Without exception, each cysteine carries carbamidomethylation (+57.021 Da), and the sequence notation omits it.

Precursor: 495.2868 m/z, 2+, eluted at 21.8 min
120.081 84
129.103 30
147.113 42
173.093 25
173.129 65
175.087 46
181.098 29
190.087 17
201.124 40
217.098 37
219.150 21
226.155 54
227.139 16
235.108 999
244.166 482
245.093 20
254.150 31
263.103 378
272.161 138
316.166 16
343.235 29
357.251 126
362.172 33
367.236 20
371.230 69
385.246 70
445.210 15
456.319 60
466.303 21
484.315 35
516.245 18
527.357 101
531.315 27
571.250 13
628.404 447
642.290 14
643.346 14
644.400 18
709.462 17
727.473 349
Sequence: DFVTAVLPK [99%]
Modifications: none; Chemical formula: C47H76N10O13; Bond coverage: 7 of 8; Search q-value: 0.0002; Protein: Sec translocon accessory complex subunit YajC (VC_0742, Q9KTY8); Order not shown by the fragments: D1-F2
Matched peaks: 120.081 is imm(F), 129.103 is y1-H2O, 147.113 is y1, 173.093 is int TA, 173.129 is int VT-CO, 201.124 is int VT, 226.155 is y2-H2O, 227.139 is y2-NH3, 235.108 is a2, 244.166 is y2, 245.093 is b2-H2O, 254.150 is int VTA-H2O, 263.103 is b2, 272.161 is int VTA, 357.251 is y3, 362.172 is b3, 371.230 is int VTAV, 385.246 is int TAVL, 445.210 is b4-H2O, 456.319 is y4, 516.245 is b5-H2O, 527.357 is y5, 628.404 is y6, 709.462 is y7-H2O, 727.473 is y7

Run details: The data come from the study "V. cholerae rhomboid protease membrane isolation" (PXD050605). The origin of the sample is Vibrio cholerae O1 biovar El Tor str. N16961. Experimental condition: strain: N16961; material: membrane fraction; fraction: gel band 10. Digestion protease: trypsin. Spectra from Orbitrap Fusion Lumos.